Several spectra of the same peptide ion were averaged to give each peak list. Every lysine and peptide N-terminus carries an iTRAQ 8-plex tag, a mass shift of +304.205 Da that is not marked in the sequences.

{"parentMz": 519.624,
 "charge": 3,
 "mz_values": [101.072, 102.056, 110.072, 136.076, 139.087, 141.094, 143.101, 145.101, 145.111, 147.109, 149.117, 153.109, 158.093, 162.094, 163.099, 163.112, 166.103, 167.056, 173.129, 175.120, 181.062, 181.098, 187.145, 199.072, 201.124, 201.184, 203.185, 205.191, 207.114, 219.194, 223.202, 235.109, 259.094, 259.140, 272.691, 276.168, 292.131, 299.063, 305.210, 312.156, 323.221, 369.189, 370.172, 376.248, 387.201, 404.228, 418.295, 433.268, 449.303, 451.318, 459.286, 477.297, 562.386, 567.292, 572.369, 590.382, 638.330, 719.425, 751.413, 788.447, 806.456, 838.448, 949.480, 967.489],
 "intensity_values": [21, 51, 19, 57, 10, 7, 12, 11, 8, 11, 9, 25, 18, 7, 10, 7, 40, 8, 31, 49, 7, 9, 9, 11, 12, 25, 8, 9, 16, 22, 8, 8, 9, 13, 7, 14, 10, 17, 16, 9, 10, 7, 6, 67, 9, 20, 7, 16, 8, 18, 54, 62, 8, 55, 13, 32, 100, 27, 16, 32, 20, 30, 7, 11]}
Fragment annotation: y1 +R at 175.12, y2 +T at 276.17, y3 +Q at 404.23, y4 +Y at 567.29, y5 +A at 638.33, y6 +I at 751.41, y7 +S at 838.45, y8 +E at 967.49, b1 +A at 376.25, b2 +T at 477.30, b3 +L at 590.38, b4 +E at 719.43, b5 +S at 806.46, y1-NH3 at 158.09, y2-NH3 at 259.14, y3-NH3 at 387.20, y8-H2O at 949.48, b2-H2O at 459.29, b3-H2O at 572.37, b5-H2O at 788.45, a2 at 449.30, a3 at 562.39, internal-SI-CO at 173.13, internal-SI at 201.12, internal-AY-CO at 207.11, internal-AY at 235.11, internal-YQ at 292.13, imm(Q) at 101.07, imm(E) at 102.06, imm(Y) at 136.08, cleaved tag at 305.21
Putative peptide: ATLESIAYQTR
ID confidence: secure
Elemental formula: C61[13C]7H113N18[15N]O22 | Calculated monoisotopic mass: 1555.8513 Da | Intensity explained: 69% | Protein: Glycerol kinase (glpK, P0A6F3) | Protein positions: 380-390 | Species: Escherichia coli | Order not shown by the fragments: none

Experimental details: The sample under study is from Escherichia coli. The peptide ions were fragmented by HCD.